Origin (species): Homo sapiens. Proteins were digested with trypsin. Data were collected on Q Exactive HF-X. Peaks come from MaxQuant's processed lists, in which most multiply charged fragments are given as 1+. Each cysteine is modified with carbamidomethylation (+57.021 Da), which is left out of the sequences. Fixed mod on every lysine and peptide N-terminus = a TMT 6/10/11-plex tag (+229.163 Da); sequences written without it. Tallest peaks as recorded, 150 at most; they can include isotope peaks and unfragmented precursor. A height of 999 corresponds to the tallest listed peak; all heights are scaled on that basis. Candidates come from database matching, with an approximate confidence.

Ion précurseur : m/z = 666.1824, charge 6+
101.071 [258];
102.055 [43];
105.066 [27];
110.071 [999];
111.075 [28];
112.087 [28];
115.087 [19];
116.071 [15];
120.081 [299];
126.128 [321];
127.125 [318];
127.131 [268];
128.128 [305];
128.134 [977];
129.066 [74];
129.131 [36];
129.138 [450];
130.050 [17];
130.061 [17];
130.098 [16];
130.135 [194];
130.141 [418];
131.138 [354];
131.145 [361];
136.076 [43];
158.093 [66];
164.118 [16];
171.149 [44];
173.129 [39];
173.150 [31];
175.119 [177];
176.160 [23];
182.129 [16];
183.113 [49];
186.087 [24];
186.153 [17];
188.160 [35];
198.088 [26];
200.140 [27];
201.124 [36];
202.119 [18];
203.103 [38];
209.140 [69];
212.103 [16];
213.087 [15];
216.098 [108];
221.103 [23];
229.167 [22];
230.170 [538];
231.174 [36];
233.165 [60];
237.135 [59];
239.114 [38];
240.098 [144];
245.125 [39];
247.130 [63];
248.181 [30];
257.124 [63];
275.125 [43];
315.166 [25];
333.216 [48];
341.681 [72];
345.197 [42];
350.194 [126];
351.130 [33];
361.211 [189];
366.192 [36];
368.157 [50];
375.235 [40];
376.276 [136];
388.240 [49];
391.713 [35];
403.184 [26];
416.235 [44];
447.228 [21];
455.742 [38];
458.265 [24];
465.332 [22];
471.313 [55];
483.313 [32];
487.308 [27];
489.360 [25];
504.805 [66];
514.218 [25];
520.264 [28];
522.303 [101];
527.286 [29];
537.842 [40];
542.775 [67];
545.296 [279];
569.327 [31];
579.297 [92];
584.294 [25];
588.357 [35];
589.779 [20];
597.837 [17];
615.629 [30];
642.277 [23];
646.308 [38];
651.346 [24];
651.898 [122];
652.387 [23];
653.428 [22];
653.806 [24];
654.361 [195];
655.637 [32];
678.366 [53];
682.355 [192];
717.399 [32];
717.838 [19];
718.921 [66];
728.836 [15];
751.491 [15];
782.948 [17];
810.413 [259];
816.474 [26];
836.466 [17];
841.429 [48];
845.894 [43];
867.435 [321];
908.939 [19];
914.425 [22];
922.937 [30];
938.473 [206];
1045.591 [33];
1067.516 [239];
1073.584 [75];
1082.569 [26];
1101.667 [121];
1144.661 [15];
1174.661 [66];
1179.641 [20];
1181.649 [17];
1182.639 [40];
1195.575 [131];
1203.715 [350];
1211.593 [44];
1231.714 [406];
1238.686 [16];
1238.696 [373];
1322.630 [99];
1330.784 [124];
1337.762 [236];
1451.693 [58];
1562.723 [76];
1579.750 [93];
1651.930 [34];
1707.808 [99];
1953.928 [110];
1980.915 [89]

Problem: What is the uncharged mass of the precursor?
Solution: 3991.051 Da = 6 × (m/z − 1.00728).

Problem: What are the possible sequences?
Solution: MPSHQGAEQQQQQHHVFISQVVTEKEFLSR - 99%

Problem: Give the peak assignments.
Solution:
101.071  imm Q
102.055  imm E
110.071  imm H
111.075  imm H iso1
112.087  imm R-NH3
120.081  imm F
126.128  reporter ion
127.125  reporter ion
127.131  reporter ion
128.128  reporter ion
128.134  reporter ion
129.066  internal GA
129.131  reporter ion
129.138  reporter ion
130.135  reporter ion
130.141  reporter ion
131.138  reporter ion
131.145  reporter ion
158.093  y1-NH3
173.129  internal IS-CO
175.119  y1
183.113  internal IS-H2O
186.087  internal QG
198.088  internal SQ-H2O
201.124  internal IS
209.140  internal HV-CO
216.098  internal SQ
230.170  intact tag
231.174  intact tag iso1
237.135  internal HV
245.125  y2-NH3
247.130  internal HH-CO
257.124  internal QQ
275.125  internal HH
315.166  internal SQV
333.216  a1
341.681  b4++
361.211  b1
375.235  y3
403.184  internal QHH
458.265  b2
487.308  internal EK
504.805  y6++
522.303  y4
527.286  b3-H2O
545.296  b3
569.327  y7++
588.357  internal TEK
589.779  b9-NH3++
615.629  b14+++
651.346  y5
653.806  b10-NH3++
654.361  a4
682.355  b4
717.399  internal TEKE
717.838  b11-NH3++
718.921  y10++
782.948  y11++
810.413  b5
845.894  b13-NH3++
867.435  b6
914.425  b14-NH3++
922.937  b14++
938.473  b7
1067.516  b8
1195.575  b9
1238.696  y8
1337.762  y9
1451.693  b11
1562.723  b12-NH3
1579.750  b12
1651.930  y12
1707.808  b13

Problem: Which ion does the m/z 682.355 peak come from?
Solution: The signal at m/z 682.355 is annotated b4: the first 4 residues (MPSH), charge 1+.

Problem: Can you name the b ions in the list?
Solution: b1, b2, b3, b4, b5, b6, b7, b8, b9, b11, b12, b13 and b14.

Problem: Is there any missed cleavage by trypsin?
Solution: The enzyme failed to cut after K25, giving a count of 1.